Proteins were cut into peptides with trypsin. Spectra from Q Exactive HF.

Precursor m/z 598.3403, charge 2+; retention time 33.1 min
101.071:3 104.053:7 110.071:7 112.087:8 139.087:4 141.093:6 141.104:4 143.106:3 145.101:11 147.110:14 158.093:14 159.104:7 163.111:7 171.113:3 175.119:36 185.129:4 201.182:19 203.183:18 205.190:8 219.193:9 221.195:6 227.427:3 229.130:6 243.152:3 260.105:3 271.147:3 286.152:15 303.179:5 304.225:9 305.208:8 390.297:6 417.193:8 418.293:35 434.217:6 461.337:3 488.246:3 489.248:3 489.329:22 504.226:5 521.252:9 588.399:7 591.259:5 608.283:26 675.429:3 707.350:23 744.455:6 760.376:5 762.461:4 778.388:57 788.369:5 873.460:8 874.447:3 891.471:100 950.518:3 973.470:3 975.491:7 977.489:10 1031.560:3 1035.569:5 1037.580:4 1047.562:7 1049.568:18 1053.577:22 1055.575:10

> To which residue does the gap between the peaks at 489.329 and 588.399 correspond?
Here the gap is 99.070, a match for valine (V) with its residue mass of 99.068.

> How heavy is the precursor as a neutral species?
1194.666 Da [(m/z − 1.00728) × 2].

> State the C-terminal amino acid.
Arginine, i.e. R.

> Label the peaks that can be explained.
y1 +R (175.119), y3 +GA (303.179), y4 +M (434.217), y5 +S (521.252), y6 +S (608.283), y7 +V (707.350), y8 +A (778.388), b1 +[+304.2054]-L (418.293), b2 +A (489.329), b3 +V (588.399), b4 +S (675.429), b5 +S (762.461), b7 +MG (950.518), y1-NH3 (158.093), y2-NH3 (229.130), y3-NH3 (286.152), y4-NH3 (417.193), y5-NH3 (504.226), y6-NH3 (591.259), y8-H2O (760.376), b5-H2O (744.455), a1 (390.297), a2 (461.337), internal AV (171.113), internal MGA (260.105), imm. M (104.053), imm. R-NH3 (112.087)

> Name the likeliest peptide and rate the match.
[+304.2054]-LAVSSMGAR
Estimated probability: 99%

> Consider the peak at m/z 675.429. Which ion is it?
Peak at m/z 675.429, assigned b4: the first 4 residues (LAVS), charge 1+.

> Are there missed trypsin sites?
None.

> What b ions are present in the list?
b1, b2, b3, b4, b5 and b7.